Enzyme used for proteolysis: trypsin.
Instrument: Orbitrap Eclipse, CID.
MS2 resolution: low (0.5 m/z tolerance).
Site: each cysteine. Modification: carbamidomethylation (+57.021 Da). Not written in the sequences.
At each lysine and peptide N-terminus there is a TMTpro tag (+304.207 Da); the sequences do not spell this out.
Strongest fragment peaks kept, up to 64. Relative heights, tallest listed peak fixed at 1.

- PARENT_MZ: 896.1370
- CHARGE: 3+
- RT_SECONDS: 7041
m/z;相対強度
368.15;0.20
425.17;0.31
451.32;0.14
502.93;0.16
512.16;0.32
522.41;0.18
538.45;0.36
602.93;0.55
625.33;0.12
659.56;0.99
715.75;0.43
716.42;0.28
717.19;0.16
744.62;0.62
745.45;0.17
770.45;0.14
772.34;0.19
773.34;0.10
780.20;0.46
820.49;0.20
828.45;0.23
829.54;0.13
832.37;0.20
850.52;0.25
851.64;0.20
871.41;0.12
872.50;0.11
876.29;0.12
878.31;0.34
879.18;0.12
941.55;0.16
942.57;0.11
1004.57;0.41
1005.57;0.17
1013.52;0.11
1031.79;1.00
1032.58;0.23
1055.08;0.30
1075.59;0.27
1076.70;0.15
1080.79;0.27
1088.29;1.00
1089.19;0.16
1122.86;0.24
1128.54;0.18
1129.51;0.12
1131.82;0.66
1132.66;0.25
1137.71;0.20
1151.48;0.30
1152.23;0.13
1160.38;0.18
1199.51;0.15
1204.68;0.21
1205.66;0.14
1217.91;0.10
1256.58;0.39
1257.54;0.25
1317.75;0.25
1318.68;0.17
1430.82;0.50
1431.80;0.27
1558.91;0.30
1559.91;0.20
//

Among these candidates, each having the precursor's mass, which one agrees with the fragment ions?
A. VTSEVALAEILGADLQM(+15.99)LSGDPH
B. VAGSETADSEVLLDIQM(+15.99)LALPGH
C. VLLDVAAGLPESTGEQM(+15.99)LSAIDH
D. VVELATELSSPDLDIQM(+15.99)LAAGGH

Answer: A, VTSEVALAEILGADLQM(+15.99)LSGDPH.

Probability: 0.99
Fragment annotation: 368.15 is y3+; 425.17 is y4+; 512.16 is y5+; 625.33 is y6+; 772.34 is y7+; 1013.52 is y9+; 1128.54 is y10+; 1199.51 is y11+; 1256.58 is y12+; 820.49 is b5+; 1004.57 is b7+; 502.93 is b7++; 1075.59 is b8+; 538.45 is b8++; 1204.68 is b9+; 602.93 is b9++; 1317.75 is b10+; 659.56 is b10++; 1430.82 is b11+; 715.75 is b11++; 744.62 is b12++; 1558.91 is b13+; 780.20 is b13++; 1031.79 is b17++; 1088.29 is b18++; 1131.82 is b19++; 1160.38 is b20++; 1217.91 is b21++; 828.45 is b14-H2O++; 773.34 is y7+ 13C; 1005.57 is b7+ 13C; 1076.70 is b8+ 13C; 1129.51 is y10+ 13C; 1205.66 is b9+ 13C; 1257.54 is y12+ 13C; 1318.68 is b10+ 13C; 1431.80 is b11+ 13C; 1559.91 is b13+ 13C